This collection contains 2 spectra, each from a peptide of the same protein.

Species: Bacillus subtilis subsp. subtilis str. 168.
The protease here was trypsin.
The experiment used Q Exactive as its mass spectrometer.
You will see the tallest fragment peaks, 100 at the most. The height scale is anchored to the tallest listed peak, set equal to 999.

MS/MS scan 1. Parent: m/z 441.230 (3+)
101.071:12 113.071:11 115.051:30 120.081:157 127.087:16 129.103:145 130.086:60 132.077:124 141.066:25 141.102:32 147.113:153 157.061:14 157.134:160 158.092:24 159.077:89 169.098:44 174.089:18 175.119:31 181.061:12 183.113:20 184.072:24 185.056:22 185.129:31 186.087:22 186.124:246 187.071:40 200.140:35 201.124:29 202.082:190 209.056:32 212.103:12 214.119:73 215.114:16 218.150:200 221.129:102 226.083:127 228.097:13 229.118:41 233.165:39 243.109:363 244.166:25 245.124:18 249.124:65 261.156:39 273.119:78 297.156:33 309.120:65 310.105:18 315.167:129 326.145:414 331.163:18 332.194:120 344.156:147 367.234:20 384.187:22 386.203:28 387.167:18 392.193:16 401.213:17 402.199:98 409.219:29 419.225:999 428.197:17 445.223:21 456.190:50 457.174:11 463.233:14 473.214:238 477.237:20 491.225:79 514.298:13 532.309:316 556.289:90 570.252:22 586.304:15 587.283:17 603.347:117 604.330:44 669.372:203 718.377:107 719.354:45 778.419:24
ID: NQTFLDAISNAK 99%
Annotation: 101.071 immonium Q, 120.081 immonium F, 129.103 y1-H2O, 130.086 y1-NH3, 147.113 y1, 157.134 internal AI-CO, 158.092 internal NA-CO, 159.077 internal DA-CO, 174.089 internal SN-CO, 184.072 internal SN-H2O, 185.129 internal AI, 186.087 internal NA, 187.071 internal DA, 200.140 y2-H2O, 201.124 y2-NH3, 202.082 internal SN, 215.114 a2, 218.150 y2, 221.129 internal TF-CO, 226.083 b2-NH3, 229.118 internal LD, 243.109 b2, 249.124 internal TF, 273.119 internal SNA, 315.167 y3-NH3, 326.145 b3-H2O, 332.194 y3, 344.156 b3, 386.203 internal AISN, 401.213 y4-H2O, 402.199 y4-NH3, 419.225 y4, 463.233 a4, 473.214 b4-H2O, 477.237 internal TFLD, 491.225 b4, 514.298 y5-H2O, 532.309 y5, 586.304 b5-H2O, 587.283 b5-NH3, 603.347 y6, 718.377 y7

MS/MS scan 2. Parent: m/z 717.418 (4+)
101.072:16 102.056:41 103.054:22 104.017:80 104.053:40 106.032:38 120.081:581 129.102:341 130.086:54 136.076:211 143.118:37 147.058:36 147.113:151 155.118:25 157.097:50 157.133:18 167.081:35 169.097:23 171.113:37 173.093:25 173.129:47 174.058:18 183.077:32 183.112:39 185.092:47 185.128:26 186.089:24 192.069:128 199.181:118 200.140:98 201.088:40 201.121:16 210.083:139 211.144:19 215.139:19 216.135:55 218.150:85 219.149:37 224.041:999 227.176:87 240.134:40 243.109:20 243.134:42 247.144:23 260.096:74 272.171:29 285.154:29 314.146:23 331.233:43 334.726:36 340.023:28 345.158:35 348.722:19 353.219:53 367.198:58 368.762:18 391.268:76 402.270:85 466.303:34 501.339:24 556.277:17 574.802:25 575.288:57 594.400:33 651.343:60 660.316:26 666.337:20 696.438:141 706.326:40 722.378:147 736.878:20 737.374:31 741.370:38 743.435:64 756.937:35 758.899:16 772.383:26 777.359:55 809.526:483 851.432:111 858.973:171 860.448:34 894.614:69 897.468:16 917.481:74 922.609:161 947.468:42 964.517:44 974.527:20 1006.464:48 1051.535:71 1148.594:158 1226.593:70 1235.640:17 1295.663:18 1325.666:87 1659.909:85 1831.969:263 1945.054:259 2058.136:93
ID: SKKPAALIILDGFGLRNETVGNAVALAK 99%
Annotation: 102.056 immonium E, 120.081 immonium F, 129.102 y1-H2O, 130.086 y1-NH3, 147.113 y1, 200.140 y2-H2O, 201.121 y2-NH3, 216.135 b2, 218.150 y2, 240.134 internal PAA, 243.109 internal GNA, 285.154 internal NAV, 331.233 y3, 348.722 b7++, 353.219 internal PAAL, 402.270 y4, 466.303 internal PAALI, 501.339 y5, 696.438 b7, 743.435 y8, 809.526 b8, 858.973 y17++, 894.614 a9, 922.609 b9, 964.517 y19-NH3++, 1659.909 y16, 1831.969 y18, 1945.054 y19, 2058.136 y20

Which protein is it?
2,3-bisphosphoglycerate-independent phosphoglycerate mutase (gpmI, P39773).

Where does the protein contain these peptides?
SKKPAALIILDGFGLRNETVGNAVALAK (2-29), NQTFLDAISNAK (94-105).

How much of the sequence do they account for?
In residues: 40 of 511, or 8%.